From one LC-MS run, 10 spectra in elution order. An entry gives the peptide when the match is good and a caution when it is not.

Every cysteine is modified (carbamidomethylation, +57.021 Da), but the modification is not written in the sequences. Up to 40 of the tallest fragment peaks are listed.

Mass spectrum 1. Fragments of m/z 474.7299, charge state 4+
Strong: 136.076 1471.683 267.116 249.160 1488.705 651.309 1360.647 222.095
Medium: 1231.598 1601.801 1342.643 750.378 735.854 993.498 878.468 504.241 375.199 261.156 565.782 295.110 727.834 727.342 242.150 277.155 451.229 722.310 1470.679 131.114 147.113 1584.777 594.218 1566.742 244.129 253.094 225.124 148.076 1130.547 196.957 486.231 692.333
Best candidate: unassigned

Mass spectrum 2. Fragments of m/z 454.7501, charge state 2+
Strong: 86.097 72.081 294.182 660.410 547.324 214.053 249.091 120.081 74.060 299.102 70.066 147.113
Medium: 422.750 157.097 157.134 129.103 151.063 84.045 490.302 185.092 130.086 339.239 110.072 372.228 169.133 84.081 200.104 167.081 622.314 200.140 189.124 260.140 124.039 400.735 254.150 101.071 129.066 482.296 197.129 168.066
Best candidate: unassigned

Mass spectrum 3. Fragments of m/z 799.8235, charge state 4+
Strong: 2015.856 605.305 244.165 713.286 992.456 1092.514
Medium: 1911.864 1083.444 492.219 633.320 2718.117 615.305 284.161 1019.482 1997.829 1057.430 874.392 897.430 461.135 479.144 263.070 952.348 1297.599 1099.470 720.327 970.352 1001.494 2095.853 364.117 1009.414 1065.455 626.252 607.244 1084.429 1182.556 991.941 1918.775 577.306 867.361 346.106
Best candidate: unassigned

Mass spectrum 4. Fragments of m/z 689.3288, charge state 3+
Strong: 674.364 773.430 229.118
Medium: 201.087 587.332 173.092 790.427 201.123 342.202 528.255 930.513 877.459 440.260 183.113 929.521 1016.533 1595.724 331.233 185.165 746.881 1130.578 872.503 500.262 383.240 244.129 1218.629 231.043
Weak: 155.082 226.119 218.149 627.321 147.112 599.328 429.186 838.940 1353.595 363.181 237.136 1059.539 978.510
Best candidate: unknown
Several fragments fit a peptide of similar m/z: AEVDKFAQGLAPHQLATTSDGSTVLAK, charge 4, m/z 689.61; its peaks: y1 147.11, b2 201.09, y2 218.15, y3 331.23, y8 790.43, y9 877.46, y10 978.51, b11 1130.58

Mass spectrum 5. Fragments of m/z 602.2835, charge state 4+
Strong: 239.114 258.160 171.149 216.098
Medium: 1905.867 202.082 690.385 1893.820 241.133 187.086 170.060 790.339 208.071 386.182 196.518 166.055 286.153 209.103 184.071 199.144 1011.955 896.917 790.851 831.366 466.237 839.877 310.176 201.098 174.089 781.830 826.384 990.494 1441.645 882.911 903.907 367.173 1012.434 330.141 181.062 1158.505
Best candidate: no peptide assigned

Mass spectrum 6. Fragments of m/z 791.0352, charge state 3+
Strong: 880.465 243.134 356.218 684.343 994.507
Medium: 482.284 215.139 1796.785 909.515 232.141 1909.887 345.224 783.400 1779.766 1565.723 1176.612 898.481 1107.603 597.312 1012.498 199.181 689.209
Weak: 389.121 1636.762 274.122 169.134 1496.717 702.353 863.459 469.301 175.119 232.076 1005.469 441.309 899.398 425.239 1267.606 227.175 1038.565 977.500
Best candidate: no confident match

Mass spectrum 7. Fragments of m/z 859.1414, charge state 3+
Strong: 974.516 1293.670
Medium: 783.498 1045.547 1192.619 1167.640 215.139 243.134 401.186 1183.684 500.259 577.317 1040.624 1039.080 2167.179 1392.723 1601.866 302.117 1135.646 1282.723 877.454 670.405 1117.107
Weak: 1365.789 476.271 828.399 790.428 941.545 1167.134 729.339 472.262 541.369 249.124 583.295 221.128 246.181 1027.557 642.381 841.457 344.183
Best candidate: VGWRASKLVDGLFGASVLLACVEK
Confidence: 35%
Could also be: something else (confidence 65%)
Annotation:
mz,ion
1039.08,y20^2
1117.11,y21^2
1282.72,b12
1293.67,y12

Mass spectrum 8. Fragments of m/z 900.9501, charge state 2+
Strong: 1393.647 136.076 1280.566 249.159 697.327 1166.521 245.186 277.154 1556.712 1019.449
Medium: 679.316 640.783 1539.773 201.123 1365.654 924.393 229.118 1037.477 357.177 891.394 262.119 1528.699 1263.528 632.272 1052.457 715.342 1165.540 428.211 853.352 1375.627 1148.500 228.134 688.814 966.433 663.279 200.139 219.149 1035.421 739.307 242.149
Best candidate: none found

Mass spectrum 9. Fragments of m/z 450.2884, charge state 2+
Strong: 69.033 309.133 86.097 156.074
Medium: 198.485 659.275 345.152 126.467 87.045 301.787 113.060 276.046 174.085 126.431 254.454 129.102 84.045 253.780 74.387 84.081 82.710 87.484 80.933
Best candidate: no confident match

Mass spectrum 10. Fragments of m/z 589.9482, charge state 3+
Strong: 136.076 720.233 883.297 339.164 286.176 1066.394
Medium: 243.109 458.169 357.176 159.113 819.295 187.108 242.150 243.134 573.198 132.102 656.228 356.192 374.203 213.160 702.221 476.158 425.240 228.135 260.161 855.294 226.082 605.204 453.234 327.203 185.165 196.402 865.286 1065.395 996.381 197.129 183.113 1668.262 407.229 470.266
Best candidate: GNAGGAGVSGAEGAANGPPEK
Confidence: 45%
Could also be: something else (confidence 55%)
Annotation:
mz,ion
187.11,y3^2
226.08,b3-NH3
243.11,b3
453.23,y4-NH3
470.27,y4

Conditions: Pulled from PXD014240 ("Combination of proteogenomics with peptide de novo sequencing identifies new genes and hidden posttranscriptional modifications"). The material is from Sordaria macrospora. Conditions of this sample: strain: R19027 (wild type); genotype: wild type; genome: PRJNA391581; material: mycelium; time: 7 days; medium: BMM liquid medium; method: trypsin digestion, pH 8. Proteolysis was carried out with trypsin.